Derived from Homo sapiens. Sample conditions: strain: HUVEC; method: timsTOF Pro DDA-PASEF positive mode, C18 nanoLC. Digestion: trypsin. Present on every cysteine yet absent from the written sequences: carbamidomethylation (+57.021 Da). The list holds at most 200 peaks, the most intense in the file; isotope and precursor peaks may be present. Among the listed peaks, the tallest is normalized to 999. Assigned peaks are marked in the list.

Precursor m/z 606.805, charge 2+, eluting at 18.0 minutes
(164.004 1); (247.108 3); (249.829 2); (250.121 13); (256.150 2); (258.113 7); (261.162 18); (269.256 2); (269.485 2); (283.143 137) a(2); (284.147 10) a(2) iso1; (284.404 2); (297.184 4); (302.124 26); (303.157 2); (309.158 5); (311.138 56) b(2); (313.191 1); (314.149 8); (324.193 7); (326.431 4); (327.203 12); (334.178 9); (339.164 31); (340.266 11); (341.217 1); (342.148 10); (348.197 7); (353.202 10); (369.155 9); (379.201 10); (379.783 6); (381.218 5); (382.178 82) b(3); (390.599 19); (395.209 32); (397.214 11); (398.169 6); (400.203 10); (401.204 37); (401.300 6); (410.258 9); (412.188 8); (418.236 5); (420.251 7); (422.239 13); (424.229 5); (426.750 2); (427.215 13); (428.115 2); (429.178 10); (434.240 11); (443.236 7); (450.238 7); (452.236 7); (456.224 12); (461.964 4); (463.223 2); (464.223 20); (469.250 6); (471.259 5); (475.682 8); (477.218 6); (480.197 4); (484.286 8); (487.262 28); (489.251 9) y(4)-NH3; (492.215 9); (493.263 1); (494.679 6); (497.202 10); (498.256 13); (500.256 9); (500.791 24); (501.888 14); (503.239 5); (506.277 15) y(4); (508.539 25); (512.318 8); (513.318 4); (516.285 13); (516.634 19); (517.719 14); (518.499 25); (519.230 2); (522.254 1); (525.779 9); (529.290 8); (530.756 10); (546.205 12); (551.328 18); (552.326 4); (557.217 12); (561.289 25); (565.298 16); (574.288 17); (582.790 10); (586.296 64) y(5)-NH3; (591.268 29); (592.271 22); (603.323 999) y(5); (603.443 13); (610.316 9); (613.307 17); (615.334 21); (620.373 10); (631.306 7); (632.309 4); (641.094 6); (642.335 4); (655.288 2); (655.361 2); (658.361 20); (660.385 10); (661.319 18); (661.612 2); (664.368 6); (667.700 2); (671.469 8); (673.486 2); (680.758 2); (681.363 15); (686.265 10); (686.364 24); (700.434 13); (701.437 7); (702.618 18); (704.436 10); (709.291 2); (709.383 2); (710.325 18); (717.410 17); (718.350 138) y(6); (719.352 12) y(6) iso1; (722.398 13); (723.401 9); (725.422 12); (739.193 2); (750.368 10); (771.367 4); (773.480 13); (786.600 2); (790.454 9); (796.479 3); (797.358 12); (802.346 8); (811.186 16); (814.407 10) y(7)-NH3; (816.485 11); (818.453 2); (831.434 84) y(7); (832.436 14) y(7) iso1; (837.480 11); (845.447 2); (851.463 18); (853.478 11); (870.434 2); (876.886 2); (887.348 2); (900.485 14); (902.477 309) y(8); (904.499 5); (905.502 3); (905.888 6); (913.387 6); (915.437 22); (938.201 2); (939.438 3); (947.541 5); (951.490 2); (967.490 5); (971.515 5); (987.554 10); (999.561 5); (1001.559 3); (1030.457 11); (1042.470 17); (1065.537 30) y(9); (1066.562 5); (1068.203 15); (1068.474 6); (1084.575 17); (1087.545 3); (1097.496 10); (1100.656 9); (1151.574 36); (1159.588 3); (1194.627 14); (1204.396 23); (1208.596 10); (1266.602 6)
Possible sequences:
* FYALDPSFPR (near certain, 99%)
PTMs: none | Formula: C59H81N13O15 | Calculated mass: 1211.5975 Da | Share of listed intensity explained: 54% | Species: Homo sapiens | Measured neutral mass: 1211.595 Da | Order not shown by the fragments: S7-R10